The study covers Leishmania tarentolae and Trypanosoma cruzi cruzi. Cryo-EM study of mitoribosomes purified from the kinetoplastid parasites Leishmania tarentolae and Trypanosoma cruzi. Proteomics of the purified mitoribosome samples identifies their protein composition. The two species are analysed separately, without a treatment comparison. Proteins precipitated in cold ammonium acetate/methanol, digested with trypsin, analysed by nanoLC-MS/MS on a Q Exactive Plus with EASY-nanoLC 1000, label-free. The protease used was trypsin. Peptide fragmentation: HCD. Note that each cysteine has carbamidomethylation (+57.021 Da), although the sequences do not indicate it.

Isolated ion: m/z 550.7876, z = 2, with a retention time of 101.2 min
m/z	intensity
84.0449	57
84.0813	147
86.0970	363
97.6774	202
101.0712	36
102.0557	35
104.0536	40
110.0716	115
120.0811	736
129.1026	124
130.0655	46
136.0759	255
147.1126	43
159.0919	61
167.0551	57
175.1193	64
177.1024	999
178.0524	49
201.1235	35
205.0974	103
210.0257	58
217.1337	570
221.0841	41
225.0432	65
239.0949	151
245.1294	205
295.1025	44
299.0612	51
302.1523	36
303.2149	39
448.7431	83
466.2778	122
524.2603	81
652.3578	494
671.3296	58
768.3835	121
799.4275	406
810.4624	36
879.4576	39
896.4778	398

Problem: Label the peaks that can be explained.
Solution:
m/z 147.11: y1
m/z 303.21: y2
m/z 466.28: y3
m/z 652.36: y4
m/z 799.43: y5
m/z 896.48: y6
m/z 448.74: y6 2+
m/z 205.10: b2
m/z 302.15: b3
m/z 129.10: y1-H2O
m/z 879.46: y6-NH3
m/z 177.10: a2
m/z 217.13: FP-CO internal
m/z 245.13: FP internal
m/z 84.08: imm K-NH3
m/z 120.08: imm F
m/z 136.08: imm Y
m/z 159.09: imm W

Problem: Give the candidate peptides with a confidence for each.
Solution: GFPFWYRK (near certain, 99%)

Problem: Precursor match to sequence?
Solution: A theoretical m/z of 550.7874 puts the error at +0.3 ppm.

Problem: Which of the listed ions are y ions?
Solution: y1, y2, y3, y4, y5 and y6.

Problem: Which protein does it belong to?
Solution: Uncharacterized protein (LtaPh_2005600, A0A640KEI6, Leishmania tarentolae), residues 152 to 159.